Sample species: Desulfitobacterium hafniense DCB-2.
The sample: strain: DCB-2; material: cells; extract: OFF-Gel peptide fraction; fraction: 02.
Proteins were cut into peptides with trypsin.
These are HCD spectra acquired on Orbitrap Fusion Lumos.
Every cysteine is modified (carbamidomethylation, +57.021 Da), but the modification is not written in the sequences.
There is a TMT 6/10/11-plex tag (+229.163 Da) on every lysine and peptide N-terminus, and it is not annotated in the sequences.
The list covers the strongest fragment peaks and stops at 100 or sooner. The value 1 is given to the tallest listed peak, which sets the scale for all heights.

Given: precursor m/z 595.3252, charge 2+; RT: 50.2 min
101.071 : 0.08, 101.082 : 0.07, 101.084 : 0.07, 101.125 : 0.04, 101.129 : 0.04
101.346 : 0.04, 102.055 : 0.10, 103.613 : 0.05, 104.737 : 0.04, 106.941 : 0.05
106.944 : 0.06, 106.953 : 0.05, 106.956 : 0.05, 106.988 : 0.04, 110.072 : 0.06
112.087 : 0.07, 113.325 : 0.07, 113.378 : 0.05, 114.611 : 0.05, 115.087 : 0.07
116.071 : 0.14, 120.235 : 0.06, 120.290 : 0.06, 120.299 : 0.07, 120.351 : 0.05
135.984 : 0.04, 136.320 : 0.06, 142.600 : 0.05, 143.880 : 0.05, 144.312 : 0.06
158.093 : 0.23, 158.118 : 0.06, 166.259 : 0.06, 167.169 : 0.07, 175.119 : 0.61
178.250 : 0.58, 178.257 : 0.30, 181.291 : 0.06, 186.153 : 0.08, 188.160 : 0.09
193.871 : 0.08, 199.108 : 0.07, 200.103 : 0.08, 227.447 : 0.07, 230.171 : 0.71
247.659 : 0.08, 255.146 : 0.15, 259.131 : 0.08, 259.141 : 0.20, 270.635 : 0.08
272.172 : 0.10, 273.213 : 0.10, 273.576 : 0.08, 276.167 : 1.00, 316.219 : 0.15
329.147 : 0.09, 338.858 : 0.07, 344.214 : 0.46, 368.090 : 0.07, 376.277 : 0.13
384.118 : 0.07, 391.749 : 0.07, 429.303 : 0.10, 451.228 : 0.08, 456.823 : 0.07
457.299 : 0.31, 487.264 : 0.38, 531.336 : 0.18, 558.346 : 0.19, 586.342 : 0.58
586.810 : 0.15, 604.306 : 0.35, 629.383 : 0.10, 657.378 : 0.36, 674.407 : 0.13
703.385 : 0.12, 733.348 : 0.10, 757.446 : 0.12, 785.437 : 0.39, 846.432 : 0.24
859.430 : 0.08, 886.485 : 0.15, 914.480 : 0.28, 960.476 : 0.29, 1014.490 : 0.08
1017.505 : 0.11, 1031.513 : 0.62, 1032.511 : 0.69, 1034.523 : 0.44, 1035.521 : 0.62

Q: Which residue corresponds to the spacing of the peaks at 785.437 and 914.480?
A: The peaks are 129.043 apart, matching glutamate (E) with residue mass 129.043.

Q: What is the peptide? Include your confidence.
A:
1. NLQ(+0.98)AQETR (confidence 0.99)

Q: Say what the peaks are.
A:
ion	m/z
y_2	276.167
cleaved tag	230.171
y_1	175.119
b_3	586.342
b_1	344.214
b_5	785.437
b_4	657.378
y_5	604.306
b_2	457.299
b_6	914.480
y_7	846.432
y_1-17	158.093
y_2-17	259.141
a_3	558.346
precursor-17^2	586.810
a_1	316.219
a_6	886.485
a_5	757.446
a_2	429.303
y_6	733.348
a_4	629.383
immonium E	102.055
int. Q(+0.98)AQ	329.147
immonium Q	101.071
immonium R-17	112.087

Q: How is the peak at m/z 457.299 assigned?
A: m/z 457.299 is due to b_2, that is, the first 2 residues (NL), charge 1+.

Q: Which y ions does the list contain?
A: y1, y2, y5, y6 and y7.

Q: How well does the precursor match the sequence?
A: Calculated m/z: 595.3224; error: +4.8 ppm.

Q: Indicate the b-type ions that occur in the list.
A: b1, b2, b3, b4, b5 and b6.